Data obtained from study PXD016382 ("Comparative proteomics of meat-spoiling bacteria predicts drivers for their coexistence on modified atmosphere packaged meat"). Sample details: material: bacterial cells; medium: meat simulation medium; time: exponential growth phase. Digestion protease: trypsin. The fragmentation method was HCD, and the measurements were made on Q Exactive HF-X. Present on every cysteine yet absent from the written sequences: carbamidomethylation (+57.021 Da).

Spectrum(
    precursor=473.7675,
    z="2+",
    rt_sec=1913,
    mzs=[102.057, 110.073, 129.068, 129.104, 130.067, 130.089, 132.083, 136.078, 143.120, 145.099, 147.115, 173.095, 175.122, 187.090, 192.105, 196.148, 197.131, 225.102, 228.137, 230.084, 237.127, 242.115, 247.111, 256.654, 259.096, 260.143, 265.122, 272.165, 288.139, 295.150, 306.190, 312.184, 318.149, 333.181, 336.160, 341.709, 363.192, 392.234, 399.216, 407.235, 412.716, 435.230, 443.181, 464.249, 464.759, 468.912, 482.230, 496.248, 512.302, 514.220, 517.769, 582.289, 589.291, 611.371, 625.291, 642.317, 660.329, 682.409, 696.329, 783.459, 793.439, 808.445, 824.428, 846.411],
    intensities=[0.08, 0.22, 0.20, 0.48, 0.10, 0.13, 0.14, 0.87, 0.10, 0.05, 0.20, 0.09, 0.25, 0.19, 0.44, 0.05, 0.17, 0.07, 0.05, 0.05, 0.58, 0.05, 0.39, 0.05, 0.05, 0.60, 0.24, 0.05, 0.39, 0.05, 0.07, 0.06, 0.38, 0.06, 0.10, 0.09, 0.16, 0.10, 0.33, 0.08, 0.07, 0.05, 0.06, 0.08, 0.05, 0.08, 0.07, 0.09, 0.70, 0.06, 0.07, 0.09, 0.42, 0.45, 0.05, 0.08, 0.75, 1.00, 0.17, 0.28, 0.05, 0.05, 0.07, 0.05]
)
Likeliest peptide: YTAVISHR
Confidence: 99%
Molecular formula: C42H67N13O12
Calculated monoisotopic mass: 945.5032 Da
Precursor error: +18.2 ppm
Matched intensity: 52%
Backbone bonds with an ion: 7 of 7
Source protein: Enolase (eno, A0A1D2K5L8)
Peptide ends: one end was not made by the enzyme
Order taken from the database: none
Identified fragments: {"y1": 175.122, "y2": 312.184, "y3": 399.216, "y4": 512.302, "y4++": 256.654, "y5": 611.371, "y5++": 306.190, "y6": 682.409, "y6++": 341.709, "y7": 783.459, "y7++": 392.234, "b2": 265.122, "b3": 336.160, "b4": 435.230, "b2-H2O": 247.111, "b3-H2O": 318.149, "a2": 237.127, "a4": 407.235, "p-H2O++": 464.759, "int. TA-CO": 145.099, "int. TA": 173.095, "int. SH": 225.102, "int. TAV": 272.165, "imm(H)": 110.073, "imm(Y)": 136.078}